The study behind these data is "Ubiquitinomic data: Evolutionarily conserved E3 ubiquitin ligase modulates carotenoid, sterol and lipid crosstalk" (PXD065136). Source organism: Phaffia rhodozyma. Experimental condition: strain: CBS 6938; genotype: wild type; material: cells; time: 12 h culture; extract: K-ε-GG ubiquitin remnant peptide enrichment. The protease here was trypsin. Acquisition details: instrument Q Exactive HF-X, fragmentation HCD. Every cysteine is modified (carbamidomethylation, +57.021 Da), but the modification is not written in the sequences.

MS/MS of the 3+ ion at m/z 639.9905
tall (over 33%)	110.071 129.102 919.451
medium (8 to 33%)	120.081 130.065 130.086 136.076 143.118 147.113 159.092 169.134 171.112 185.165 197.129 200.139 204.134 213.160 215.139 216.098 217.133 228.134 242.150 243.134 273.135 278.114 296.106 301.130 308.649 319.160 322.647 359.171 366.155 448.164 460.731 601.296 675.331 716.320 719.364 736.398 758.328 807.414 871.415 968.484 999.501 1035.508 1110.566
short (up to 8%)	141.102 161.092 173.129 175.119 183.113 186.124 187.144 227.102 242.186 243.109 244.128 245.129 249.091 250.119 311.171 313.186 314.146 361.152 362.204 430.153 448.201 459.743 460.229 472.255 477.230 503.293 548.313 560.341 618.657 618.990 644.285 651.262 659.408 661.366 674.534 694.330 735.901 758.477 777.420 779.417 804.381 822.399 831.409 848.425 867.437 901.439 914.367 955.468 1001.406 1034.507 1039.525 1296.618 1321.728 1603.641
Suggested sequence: HYM(+15.99)PVNLKPFNLEN(+0.98)GK - 99%
Mods: oxidation on M3 and deamidation on N14
Chemical formula: C87H132N22O25S
Mass error: +2.2 ppm
Share of listed intensity explained: 49%
Bonds covered: 12 of 15
Neutral mass: 1916.950 Da
Residues the ladder does not order: H1-Y2, P4-V5, N11-L12
Annotated peaks:
129.102 y1-H2O+
919.451 y8+
110.071 immonium H
204.134 y2+
120.081 immonium F
136.076 immonium Y
147.113 y1+
301.130 b2+
871.415 b7+
319.160 y3+
758.328 b6+
273.135 a2+
999.501 b8+
448.164 b3+
359.171 PFN internal
807.414 b7-CH4SO+
130.086 y1-NH3+
322.647 b5++
716.320 PFNLEN(+0.98) internal
601.296 PFNLE internal
675.331 y6+
644.285 b5+
901.439 y8-H2O+
822.399 y7+
618.990 prec-CH4SO+++ isotope
804.381 y7-H2O+
311.171 PVN internal
460.229 y8++
472.255 PFNL internal
430.153 b3-H2O+
735.901 y13++
694.330 b6-CH4SO+
186.124 y2-H2O+
618.657 prec-CH4SO+++
448.201 y4+